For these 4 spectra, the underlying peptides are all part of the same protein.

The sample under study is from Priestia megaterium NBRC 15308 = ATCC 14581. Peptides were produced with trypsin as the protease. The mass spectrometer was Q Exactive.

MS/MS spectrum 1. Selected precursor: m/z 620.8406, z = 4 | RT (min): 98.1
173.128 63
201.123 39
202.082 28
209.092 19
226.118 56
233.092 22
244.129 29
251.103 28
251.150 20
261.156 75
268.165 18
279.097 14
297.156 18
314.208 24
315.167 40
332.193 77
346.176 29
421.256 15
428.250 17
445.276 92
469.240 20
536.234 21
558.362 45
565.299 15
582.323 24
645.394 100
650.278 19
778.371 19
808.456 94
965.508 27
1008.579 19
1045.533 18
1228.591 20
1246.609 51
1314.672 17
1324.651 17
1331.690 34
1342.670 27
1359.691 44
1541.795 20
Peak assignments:
173.128,internal IS-28
201.123,internal IS
202.082,internal SN
244.129,y2-17
251.103,a2
261.156,y2
268.165,internal PGI
279.097,b2
314.208,internal LLS
315.167,y3-17
332.193,y3
428.250,y4-17
445.276,y4
469.240,internal ENKP
536.234,b4
558.362,y5
582.323,internal PGISNL
645.394,y6
650.278,b5
778.371,b6
808.456,y7
1008.579,y9
1045.533,b9
1228.591,b11-18
1246.609,b11
1331.690,a12
1342.670,b12-17
1359.691,b12
1541.795,b14-18
Rank 1: YDKENKPGISNLLSIYSILANK
Estimated confidence: very high, 99%
Competing matches: n/a

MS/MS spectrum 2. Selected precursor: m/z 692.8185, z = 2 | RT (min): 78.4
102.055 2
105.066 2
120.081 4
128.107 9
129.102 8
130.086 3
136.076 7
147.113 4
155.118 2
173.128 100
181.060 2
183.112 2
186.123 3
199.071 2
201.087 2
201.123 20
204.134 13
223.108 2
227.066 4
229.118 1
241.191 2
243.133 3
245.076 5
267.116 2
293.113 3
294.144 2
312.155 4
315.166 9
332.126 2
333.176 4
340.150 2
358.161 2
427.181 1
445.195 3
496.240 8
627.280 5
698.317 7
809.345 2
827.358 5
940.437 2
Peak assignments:
102.055,imm E
129.102,y1-18
130.086,y1-17
136.076,imm Y
147.113,y1
173.128,a2
183.112,b2-18
186.123,y2-18
201.087,internal EA
201.123,b2
204.134,y2
227.066,internal ED-18
229.118,internal DI
243.133,internal IE
245.076,internal ED
293.113,internal YE
312.155,b3-18
315.166,y3-18
332.126,internal EAM
333.176,y3
340.150,internal IED-18
358.161,internal IED
427.181,b4-18
445.195,b4
496.240,y4
627.280,y5
698.317,y6
809.345,y7-18
827.358,y7
940.437,y8
Rank 1: SIEDIEAMYEGK
Estimated confidence: very high, 99%
Competing matches: n/a

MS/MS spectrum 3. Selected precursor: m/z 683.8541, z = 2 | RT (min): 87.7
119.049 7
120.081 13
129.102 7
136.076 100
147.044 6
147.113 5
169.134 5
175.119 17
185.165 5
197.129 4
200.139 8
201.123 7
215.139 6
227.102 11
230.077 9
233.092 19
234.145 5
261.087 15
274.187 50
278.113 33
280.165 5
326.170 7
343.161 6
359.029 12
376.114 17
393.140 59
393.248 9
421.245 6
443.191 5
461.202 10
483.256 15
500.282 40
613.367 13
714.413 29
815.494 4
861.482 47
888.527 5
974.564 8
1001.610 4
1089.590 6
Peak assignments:
120.081,imm F
136.076,imm Y
175.119,y1
197.129,internal TI-18
215.139,internal TI
227.102,internal PE
230.077,internal ND
261.087,b2-17
274.187,y2
278.113,b2
326.170,internal PEV
343.161,internal NDI
376.114,b3-17
393.140,b3
483.256,y4-17
500.282,y4
613.367,y5
714.413,y6
861.482,y7
974.564,y8
1089.590,y9
Rank 1: YNDIFTIPEVR
Estimated confidence: very high, 99%
Competing matches: n/a

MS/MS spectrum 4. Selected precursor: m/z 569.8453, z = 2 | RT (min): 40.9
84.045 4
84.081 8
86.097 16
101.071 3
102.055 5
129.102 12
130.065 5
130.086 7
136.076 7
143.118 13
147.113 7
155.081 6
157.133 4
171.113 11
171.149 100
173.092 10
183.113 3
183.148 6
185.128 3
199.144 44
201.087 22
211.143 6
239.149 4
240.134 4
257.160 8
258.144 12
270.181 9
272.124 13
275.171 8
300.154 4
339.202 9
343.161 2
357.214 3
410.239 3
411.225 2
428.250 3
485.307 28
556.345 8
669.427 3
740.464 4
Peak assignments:
84.045,imm E-18
84.081,imm K-17
86.097,imm L/I
101.071,imm Q
102.055,imm E
129.102,y1-18
130.086,y1-17
143.118,internal VA-28
147.113,y1
157.133,internal AL-28
171.113,internal VA
171.149,a2
173.092,internal AE-28
183.148,internal PI-28
185.128,internal AL
199.144,b2
201.087,internal AE
211.143,internal PI
257.160,y2-18
258.144,y2-17
270.181,b3
272.124,internal AEA
275.171,y2
300.154,internal VAE
339.202,internal PIQ
410.239,internal APIQ
485.307,y4
556.345,y5
669.427,y6
740.464,y7
Rank 1: VVAEALAPIQK
Estimated confidence: very high, 99%
Competing matches: n/a

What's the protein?
Tryptophan--tRNA ligase (trpS, A0A0B6AJZ9).

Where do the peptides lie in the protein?
YNDIFTIPEVR (165-175), YDKENKPGISNLLSIYSILANK (230-251), SIEDIEAMYEGK (252-263), VVAEALAPIQK (275-285).

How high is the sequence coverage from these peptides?
The protein has 328 residues and they cover 56 of them (17%).